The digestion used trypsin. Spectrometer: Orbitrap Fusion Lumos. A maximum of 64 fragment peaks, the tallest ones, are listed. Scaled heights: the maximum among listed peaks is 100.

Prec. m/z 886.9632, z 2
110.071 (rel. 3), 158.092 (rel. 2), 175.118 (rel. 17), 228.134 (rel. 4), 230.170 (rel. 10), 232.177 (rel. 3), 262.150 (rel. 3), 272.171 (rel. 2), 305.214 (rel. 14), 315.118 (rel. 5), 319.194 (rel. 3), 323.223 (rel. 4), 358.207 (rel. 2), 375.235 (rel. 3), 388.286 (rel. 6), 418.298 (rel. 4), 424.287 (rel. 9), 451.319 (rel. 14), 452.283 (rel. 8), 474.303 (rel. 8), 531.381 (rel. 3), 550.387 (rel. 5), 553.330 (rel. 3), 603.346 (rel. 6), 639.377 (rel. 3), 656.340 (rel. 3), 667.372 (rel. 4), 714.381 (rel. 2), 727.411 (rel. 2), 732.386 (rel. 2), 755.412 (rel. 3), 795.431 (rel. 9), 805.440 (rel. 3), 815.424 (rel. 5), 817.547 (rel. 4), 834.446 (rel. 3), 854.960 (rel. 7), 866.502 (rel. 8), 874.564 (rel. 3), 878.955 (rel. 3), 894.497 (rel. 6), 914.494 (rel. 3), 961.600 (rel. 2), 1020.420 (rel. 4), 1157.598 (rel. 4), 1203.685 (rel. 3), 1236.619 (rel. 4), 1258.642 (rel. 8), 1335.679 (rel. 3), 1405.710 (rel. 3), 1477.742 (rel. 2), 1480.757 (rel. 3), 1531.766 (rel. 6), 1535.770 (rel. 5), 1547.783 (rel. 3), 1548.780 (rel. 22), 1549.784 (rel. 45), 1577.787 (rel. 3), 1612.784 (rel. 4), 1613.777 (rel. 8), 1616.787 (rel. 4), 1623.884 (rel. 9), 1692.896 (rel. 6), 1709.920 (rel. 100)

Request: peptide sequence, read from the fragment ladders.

The neutral mass is 1771.912 Da for the 2+ precursor at m/z 886.9632.

y series, read from the C-terminus, beginning at water plus a proton (19.018):
y1 175.118: +156.100 = R
y2 262.150: +87.032 = S
y3 375.235: +113.085 = L/I
y4 474.303: +99.068 = V
y5 603.346: +129.043 = E
y6 732.386: +129.040 = E
MH+ exceeds the last y ion by 1040.53, corresponding to a gap (residues unknown)

b ions in order from the N-terminus, measured from a proton (1.007):
b1 452.283: +451.276 = F with the terminal +304.21
b2 553.330: +101.047 = T
b3 667.372: +114.042 = N
b4 795.431: +128.059 = Q
b5 894.497: +99.066 = V

From b 894.497, y 732.386 and the neutral mass: 147.04 = M(+15.99)

Spectrum assigned to [TMTpro]-FTNQVM[Oxidation]EEVLSR (calc. 1771.910 Da). The mass differences alone cannot distinguish L from I.

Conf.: very high
Marked peaks:
175.118  y1
305.214  tag ion
424.287  a1
795.431  b4
474.303  y4
452.283  b1
866.502  a5
854.960  prec-CH4SO^2+
603.346  y5
894.497  b5
815.424  y7-CH4SO
667.372  b3
262.150  y2
375.235  y3
553.330  b2
639.377  a3
914.494  y8-CH4SO
732.386  y6
158.092  y1-NH3
714.381  y6-H2O
358.207  y3-NH3